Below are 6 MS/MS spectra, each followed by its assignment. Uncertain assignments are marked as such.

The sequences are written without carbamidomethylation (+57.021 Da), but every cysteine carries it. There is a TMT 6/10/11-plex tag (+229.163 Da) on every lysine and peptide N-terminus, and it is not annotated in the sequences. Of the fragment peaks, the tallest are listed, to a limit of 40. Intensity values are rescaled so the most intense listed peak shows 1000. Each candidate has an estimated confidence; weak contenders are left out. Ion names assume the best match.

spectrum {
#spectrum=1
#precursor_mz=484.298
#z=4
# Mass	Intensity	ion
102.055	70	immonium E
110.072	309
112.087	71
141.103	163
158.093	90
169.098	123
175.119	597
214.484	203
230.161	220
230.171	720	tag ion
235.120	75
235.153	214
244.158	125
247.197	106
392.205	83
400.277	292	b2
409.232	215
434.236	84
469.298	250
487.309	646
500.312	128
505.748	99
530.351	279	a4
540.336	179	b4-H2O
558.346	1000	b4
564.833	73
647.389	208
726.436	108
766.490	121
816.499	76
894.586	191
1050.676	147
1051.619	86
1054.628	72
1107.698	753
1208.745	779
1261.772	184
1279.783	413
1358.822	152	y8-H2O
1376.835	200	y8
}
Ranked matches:
#1 LGTGANMEKVVK	60%

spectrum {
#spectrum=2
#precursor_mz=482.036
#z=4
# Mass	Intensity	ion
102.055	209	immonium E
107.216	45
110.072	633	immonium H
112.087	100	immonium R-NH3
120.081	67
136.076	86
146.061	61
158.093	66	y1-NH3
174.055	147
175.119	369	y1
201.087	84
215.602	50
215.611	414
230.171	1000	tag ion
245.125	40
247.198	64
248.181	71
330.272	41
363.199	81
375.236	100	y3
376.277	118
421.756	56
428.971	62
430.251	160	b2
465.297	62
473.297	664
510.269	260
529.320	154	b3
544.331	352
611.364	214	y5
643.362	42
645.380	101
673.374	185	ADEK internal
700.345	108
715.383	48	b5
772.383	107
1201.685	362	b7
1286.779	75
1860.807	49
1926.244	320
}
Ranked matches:
#1 AEVADEKLHVTVR	99%
Backbone bonds with an ion: 7 of 12
Order not shown by the fragments: A1-E2, A4-D5, E6-K7, H9-V10, T11-V12

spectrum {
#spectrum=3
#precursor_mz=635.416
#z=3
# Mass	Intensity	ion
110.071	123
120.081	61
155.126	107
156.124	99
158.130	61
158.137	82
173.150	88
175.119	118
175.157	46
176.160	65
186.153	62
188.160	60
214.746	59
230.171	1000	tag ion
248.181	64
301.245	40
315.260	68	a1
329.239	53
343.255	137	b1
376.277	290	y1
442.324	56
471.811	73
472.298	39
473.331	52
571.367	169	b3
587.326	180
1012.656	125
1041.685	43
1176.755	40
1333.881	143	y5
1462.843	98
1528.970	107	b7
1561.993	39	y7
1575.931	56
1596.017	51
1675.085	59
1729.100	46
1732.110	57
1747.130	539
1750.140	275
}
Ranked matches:
#1 LIDQKKDK	90%
Backbone bonds with an ion: 3 of 7
Order not shown by the fragments: I2-D3, Q4-D7

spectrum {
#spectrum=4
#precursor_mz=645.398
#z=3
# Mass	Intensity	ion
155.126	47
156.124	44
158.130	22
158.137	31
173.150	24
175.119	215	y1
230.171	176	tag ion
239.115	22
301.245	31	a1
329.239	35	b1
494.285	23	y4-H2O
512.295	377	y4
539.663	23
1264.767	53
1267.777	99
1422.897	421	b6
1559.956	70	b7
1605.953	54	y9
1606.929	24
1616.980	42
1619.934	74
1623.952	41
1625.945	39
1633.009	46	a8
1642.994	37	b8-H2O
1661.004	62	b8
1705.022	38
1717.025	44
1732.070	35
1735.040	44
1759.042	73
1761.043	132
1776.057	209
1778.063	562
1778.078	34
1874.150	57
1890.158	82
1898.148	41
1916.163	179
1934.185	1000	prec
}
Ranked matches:
#1 VKYTKDHTVR	99%
Backbone bonds with an ion: 5 of 9
Order not shown by the fragments: K2-D6

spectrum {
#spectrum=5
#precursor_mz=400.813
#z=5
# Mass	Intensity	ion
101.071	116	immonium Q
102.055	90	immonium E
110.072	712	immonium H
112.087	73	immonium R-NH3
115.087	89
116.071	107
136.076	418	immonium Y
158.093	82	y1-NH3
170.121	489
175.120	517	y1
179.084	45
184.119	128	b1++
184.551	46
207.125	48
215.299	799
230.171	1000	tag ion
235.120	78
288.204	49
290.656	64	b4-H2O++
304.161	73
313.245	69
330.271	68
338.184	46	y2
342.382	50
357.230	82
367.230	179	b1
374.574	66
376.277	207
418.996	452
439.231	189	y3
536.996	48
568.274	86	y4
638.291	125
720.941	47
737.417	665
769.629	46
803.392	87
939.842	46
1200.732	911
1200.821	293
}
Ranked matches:
#1 HSSGQDKPHETYR	90%
Backbone bonds with an ion: 5 of 12
Order not shown by the fragments: S2-H9

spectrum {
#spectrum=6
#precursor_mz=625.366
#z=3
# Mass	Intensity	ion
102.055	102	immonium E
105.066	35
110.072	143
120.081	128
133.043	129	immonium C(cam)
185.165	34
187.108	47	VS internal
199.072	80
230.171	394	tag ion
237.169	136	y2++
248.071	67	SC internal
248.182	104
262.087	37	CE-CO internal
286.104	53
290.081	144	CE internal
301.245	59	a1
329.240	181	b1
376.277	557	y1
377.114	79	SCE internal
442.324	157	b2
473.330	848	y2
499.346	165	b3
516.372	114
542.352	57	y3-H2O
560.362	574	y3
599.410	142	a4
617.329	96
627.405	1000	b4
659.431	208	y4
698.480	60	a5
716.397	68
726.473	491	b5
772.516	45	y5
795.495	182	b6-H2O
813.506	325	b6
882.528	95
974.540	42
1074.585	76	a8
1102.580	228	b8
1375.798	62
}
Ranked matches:
#1 VLGQVSCELVSPK	99%
Backbone bonds with an ion: 11 of 12
Order not shown by the fragments: C7-E8

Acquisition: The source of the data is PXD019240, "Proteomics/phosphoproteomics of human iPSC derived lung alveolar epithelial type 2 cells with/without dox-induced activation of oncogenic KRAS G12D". The biological material was derived from Homo sapiens. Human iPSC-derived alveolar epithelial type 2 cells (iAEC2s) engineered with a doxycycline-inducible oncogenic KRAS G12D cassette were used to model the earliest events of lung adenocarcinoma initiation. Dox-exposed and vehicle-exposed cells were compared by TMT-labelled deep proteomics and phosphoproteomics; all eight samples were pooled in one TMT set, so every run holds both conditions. Digestion enzyme: trypsin. Spectra from Q Exactive HF-X. Fragment m/z values are singly charged equivalents where a charge could be assigned, and as recorded otherwise.